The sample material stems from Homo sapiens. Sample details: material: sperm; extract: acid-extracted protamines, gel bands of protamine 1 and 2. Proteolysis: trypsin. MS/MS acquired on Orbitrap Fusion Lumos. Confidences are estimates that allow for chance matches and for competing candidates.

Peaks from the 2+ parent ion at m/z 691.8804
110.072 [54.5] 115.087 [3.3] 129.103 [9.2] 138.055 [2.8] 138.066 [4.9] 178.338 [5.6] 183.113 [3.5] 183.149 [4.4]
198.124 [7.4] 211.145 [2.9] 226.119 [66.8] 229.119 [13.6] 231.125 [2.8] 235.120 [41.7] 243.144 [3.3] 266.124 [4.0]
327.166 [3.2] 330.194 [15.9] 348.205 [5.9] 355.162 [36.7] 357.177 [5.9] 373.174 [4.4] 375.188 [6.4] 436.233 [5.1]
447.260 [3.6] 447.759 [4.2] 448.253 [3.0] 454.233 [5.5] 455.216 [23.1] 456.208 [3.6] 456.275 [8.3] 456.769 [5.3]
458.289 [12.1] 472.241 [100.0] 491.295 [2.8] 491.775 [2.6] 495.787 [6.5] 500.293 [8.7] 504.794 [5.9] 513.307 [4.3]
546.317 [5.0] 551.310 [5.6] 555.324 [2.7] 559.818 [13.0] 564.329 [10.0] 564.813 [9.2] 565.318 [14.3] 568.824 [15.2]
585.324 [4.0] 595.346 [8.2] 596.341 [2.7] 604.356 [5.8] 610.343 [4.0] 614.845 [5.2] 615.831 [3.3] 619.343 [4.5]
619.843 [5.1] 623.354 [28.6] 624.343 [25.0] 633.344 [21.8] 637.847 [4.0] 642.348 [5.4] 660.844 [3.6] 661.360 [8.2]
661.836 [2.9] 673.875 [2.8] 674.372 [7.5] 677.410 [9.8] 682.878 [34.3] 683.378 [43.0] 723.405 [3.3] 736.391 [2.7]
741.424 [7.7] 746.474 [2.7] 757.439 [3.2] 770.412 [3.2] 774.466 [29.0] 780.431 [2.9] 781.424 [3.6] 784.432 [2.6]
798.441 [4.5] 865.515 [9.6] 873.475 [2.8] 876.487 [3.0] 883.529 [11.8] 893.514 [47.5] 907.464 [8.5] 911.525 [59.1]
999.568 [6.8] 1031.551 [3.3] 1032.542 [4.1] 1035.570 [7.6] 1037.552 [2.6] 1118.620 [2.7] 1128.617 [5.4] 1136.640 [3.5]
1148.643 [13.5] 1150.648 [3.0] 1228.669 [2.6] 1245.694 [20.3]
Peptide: HPIKHQGLPQEV
Probability correct: 99%
Other contenders: none in contention
Modified residues: none; Mass error: -0.3 ppm; Matched intensity: 76%; Backbone bonds with an ion: 11 of 11; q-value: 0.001; Taxon: Bos taurus; Stretches of unproven order: none
Assigned peaks: [(110.072, "immonium H"), (183.149, "PI-CO internal"), (198.124, "PQ-CO internal"), (211.145, "PI internal"), (226.119, "PQ internal"), (229.119, "y2-H2O"), (235.120, "b2"), (266.124, "HQ internal"), (330.194, "b3-H2O"), (348.205, "b3"), (355.162, "PQE internal"), (357.177, "y3-H2O"), (375.188, "y3"), (436.233, "HQGL internal"), (447.260, "b8-H2O 2+"), (447.759, "b8-NH3 2+"), (454.233, "y8 2+"), (455.216, "y4-NH3"), (458.289, "b4-H2O"), (472.241, "y4"), (495.787, "b9-H2O 2+"), (504.794, "b9 2+"), (559.818, "b10-H2O 2+"), (568.824, "b10 2+"), (585.324, "y5"), (595.346, "b5-H2O"), (596.341, "b5-NH3"), (604.356, "PIKHQ internal"), (614.845, "y11-NH3 2+"), (623.354, "y11 2+"), (624.343, "y6-H2O"), (633.344, "b11 2+"), (642.348, "y6"), (682.878, "precursor-H2O 2+"), (683.378, "precursor-NH3 2+"), (723.405, "b6-H2O"), (741.424, "b6"), (770.412, "y7"), (780.431, "b7-H2O"), (781.424, "b7-NH3"), (798.441, "b7"), (883.529, "a8"), (893.514, "b8-H2O"), (907.464, "y8"), (911.525, "b8"), (1035.570, "y9"), (1118.620, "b10-H2O"), (1136.640, "b10"), (1148.643, "y10"), (1228.669, "y11-NH3"), (1245.694, "y11")]